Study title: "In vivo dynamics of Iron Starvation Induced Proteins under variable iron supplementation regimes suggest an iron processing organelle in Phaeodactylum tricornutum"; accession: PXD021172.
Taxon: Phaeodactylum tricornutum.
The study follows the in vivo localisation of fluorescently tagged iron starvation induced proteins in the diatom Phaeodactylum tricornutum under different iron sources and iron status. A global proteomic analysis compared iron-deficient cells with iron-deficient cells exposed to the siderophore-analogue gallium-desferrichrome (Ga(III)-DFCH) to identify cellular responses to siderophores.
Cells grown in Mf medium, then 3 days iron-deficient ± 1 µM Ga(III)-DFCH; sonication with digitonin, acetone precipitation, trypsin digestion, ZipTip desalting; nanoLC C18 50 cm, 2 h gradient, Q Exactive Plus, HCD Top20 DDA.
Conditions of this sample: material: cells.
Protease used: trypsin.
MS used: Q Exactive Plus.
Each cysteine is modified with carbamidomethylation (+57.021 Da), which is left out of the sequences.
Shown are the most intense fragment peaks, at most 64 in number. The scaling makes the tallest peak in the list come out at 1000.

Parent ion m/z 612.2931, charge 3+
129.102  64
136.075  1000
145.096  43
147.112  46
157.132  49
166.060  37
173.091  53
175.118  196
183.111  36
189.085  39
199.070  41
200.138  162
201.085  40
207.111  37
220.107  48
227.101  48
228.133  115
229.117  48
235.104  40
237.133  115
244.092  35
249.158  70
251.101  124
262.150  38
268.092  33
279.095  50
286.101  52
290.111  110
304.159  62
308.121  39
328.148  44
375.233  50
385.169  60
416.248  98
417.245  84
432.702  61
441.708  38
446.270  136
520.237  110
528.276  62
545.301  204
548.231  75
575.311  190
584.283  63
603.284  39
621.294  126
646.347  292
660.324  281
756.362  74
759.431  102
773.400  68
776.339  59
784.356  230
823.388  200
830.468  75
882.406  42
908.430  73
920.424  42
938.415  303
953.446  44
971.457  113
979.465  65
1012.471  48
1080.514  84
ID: VHPETGYIDYDQLER (99%)
Elemental formula: C81H119N21O28 | Calculated mass: 1833.8533 Da | Precursor mass error: +2.2 ppm | Intensity explained: 56% | Backbone bonds with an ion: 10 of 14 | Protein's organism: Phaeodactylum tricornutum
Matched peaks:
175.118 → y1
304.159 → y2
417.245 → y3
545.301 → y4
660.324 → y5
823.388 → y6
938.415 → y7
237.133 → b2
621.294 → b6
784.356 → b7
1012.471 → b9
528.276 → y4-NH3
603.284 → b6-H2O
756.362 → a7
227.101 → PE internal
229.117 → ID internal
244.092 → DQ internal
251.101 → DY-CO internal
279.095 → DY internal
328.148 → PET internal
385.169 → PETG internal
520.237 → YDQL internal
548.231 → PETGY internal
136.075 → immonium Y